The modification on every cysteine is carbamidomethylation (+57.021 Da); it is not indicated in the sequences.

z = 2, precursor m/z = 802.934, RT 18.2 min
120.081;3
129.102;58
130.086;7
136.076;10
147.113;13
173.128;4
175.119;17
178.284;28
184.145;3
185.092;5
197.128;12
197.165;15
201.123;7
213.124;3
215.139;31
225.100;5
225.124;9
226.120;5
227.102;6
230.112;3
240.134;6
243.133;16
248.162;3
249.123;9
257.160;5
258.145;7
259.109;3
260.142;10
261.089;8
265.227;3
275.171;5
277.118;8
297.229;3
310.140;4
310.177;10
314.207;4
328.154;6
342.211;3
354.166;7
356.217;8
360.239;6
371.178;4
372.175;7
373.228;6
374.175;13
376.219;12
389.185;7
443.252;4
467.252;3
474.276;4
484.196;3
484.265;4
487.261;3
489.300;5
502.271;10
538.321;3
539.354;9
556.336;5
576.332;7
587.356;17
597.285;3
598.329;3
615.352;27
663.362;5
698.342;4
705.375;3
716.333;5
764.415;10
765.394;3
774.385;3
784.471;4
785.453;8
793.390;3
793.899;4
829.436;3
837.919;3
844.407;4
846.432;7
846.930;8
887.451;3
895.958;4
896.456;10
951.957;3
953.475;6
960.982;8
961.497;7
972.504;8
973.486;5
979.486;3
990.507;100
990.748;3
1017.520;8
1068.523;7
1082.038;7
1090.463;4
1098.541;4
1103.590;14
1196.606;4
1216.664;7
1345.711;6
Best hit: KMELLPETSSLTQK
P(correct): 0.99
Modifications: none
Calculated mass: 1603.8491 Da
Matched intensity: 46%
Backbone bonds with an ion: 11 of 13
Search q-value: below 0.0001
Annotated peaks: 990.507 y9 | 129.102 y1-H2O | 615.352 b5 | 587.356 a5 | 1103.590 y10 | 147.113 y1 | 374.175 int. MEL | 376.219 y3 | 260.142 b2 | 764.415 y7 | 502.271 b4 | 972.504 y9-H2O | 356.217 int. ELL | 1216.664 y11 | 258.145 y2-NH3 | 130.086 y1-NH3 | 576.332 y5 | 389.185 b3 | 1345.711 y12 | 663.362 y6 | 257.160 y2-H2O | 275.171 y2 | 973.486 y9-NH3 | 489.300 y4 | 474.276 a4 | 371.178 b3-H2O | 1098.541 b10-H2O | 484.265 b4-H2O | 487.261 int. MELL | 598.329 b5-NH3

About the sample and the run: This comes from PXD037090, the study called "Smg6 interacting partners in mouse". Species of origin: Mus musculus. Experimental condition: material: chromatoid body from testis; genotype: Smg6 germ-cell conditional knockout (Ngn3-Cre); extract: DDX4 immunoprecipitation (chromatoid body isolation). The digesting enzyme was trypsin. Spectra were recorded on LTQ Orbitrap Elite using HCD fragmentation.